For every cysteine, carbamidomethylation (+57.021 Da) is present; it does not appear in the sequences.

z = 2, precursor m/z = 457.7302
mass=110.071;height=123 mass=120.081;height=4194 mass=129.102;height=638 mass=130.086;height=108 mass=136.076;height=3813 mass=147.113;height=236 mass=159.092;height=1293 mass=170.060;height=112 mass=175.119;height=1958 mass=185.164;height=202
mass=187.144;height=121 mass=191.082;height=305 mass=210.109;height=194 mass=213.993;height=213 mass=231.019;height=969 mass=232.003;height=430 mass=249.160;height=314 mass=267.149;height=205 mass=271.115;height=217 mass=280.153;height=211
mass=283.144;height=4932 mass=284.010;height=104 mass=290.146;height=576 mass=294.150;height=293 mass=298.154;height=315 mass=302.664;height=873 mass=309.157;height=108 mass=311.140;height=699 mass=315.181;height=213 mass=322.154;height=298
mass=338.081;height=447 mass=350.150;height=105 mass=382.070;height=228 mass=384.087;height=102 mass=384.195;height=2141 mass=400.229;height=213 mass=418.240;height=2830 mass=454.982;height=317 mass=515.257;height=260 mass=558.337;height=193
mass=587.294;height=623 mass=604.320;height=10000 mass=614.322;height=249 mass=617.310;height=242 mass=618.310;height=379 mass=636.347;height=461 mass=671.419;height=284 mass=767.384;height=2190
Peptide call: FYWKDR, probability 0.98
PTMs: none | Precursor error: +1.3 ppm | Bonds covered: 5 of 5 | Protein match: Beta-galactosidase (GLB1, P16278) | Species: Homo sapiens
Ions assigned: {"immonium F": 120.081, "immonium Y": 136.076, "immonium W": 159.092, "y1": 175.119, "a2": 283.144, "y2": 290.146, "y4-NH3 2+": 294.150, "y4 2+": 302.664, "b2": 311.140, "int(WK)": 315.181, "int(YW-CO)": 322.154, "int(YW)": 350.150, "y5 2+": 384.195, "y3-H2O": 400.229, "y3": 418.240, "y4-NH3": 587.294, "y4": 604.320, "y5": 767.384}

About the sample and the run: The analysed material came from Homo sapiens. Proteolysis: trypsin. Precursors were fragmented using HCD.